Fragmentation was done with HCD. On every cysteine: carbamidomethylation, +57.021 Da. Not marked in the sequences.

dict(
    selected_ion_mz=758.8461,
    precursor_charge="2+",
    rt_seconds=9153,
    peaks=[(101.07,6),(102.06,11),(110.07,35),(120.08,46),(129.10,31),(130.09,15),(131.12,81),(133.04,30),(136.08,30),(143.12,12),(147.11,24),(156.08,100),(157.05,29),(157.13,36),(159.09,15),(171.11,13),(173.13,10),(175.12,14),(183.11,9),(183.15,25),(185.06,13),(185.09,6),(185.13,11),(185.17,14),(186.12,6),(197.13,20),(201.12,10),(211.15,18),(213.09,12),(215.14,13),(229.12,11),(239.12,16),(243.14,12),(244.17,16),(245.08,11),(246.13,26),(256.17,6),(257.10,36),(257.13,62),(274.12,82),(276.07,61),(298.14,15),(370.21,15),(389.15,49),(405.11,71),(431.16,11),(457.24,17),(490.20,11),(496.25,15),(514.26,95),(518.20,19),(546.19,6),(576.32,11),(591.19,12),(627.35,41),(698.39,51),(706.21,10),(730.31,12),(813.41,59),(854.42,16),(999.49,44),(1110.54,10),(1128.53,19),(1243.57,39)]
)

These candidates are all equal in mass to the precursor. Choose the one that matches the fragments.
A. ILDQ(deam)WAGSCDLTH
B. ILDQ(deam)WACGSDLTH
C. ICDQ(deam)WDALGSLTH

C, ICDQ(deam)WDALGSLTH. How many b and y ions match? 3 for A, 3 for B and 14 for C.

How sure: confident
Explained peaks: y1 (156.08); y2 (257.13); y3 (370.21); y4 (457.24); y5 (514.26); y6 (627.35); y7 (698.39); y8 (813.41); y9 (999.49); y10 (1128.53); y11 (1243.57); b2 (274.12); b3 (389.15); b4 (518.20); y2-H2O (239.12); y5-H2O (496.25); y10-H2O (1110.54); a2 (246.13); a4 (490.20); int(LG-CO) (143.12); int(AL-CO) (157.13); int(LG) (171.11); int(SL-CO) (173.13); int(SL-H2O) (183.11); int(AL) (185.13); int(LT-H2O) (197.13); int(SL) (201.12); int(LT) (215.14); int(DQ(deam)) (245.08); int(CD) (276.07); int(CDQ(deam)) (405.11); int(DQ(deam)W) (431.16); int(DQ(deam)WD) (546.19); Imm-H (110.07); Imm-C(cam) (133.04); Imm-W (159.09)